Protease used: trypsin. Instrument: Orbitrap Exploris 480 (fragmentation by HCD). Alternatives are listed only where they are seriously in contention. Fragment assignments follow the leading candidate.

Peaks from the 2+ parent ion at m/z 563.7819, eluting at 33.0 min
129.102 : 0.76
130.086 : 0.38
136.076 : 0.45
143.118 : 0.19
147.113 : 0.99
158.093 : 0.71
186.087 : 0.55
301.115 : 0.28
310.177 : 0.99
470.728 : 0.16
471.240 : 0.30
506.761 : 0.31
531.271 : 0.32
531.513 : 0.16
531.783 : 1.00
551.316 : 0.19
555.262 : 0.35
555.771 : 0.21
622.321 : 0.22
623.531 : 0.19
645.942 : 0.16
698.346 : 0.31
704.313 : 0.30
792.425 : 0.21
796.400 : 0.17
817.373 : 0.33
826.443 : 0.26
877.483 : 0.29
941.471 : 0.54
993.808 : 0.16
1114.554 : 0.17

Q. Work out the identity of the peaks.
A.
mz,ion
147.113,y1
310.177,y2
551.316,y4
698.346,y5
826.443,y6
941.471,y7
471.240,y7²⁺
506.761,y8²⁺
186.087,b2
301.115,b3
704.313,b6
817.373,b7
129.102,y1-H2O
130.086,y1-NH3
158.093,a2
531.783,p-CH4SO²⁺
555.262,p-NH3²⁺
136.076,immonium Y

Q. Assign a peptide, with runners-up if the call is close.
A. NADKM(ox)QIYK
Certainty: firm, 99%
Other candidates: nothing close

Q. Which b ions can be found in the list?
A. b2, b3, b6 and b7.